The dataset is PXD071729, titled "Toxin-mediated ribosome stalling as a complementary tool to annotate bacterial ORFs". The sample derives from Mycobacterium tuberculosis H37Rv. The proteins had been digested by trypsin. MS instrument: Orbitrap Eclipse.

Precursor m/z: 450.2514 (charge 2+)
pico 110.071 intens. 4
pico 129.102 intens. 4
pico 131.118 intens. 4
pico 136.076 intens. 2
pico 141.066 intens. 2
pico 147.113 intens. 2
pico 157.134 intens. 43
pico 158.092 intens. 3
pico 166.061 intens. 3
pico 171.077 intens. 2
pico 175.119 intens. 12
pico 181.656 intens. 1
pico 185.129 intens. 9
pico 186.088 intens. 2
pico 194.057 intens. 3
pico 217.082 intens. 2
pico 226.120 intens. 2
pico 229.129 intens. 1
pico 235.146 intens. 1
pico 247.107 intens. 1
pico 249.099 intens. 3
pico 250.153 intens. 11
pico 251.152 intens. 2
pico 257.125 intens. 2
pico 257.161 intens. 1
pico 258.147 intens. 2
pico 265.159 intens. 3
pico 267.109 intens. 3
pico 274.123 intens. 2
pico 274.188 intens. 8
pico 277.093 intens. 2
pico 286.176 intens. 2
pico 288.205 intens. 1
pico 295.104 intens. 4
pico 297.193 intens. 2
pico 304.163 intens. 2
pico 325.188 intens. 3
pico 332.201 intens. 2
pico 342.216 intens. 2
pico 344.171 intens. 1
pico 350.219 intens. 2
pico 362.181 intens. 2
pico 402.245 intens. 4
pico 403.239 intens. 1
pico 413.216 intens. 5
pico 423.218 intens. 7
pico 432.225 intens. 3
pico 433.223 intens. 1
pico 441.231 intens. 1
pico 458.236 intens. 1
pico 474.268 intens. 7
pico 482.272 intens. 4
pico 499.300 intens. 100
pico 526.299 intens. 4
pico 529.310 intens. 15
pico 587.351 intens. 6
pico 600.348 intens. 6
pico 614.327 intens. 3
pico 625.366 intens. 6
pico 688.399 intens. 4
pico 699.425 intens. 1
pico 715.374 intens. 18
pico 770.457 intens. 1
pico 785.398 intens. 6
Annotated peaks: {"y(1)": 175.119, "y(2)": 274.188, "y(4)": 402.245, "y(5)": 499.300, "y(5) 2+": 250.153, "y(6)": 614.327, "y(7)": 715.374, "b(2)": 185.129, "b(3)": 286.176, "y(1)-NH3": 158.092, "y(2)-NH3": 257.161, "y(5)-NH3": 482.272, "a(2)": 157.134, "int. TD": 217.082, "int. PGA": 226.120, "int. PGAV": 325.188}
Potential peptides: {"AITDPGAVR": 0.99}
Modifications: none
Chemical formula: C38H66N12O13
Monoisotopic mass: 898.4872 Da
Precursor mass error: +1.1 ppm
Explained intensity: 60%
From protein: Cobalamin-independent methionine synthase MetE C-terminal/archaeal domain-containing protein (Rv3015c, I6YAW3)
Protein positions: 130-138
Precursor neutral mass: 898.488 Da
Order not fixed by the main ion series: A1-I2, G6-A7
Likely also present: LC(cam)VLHEK (2+, m/z 449.74): y(1) 147.113, b(2) 274.123, y(3) 413.216, y(4) 526.299, y(5) 625.366, y(6) 785.398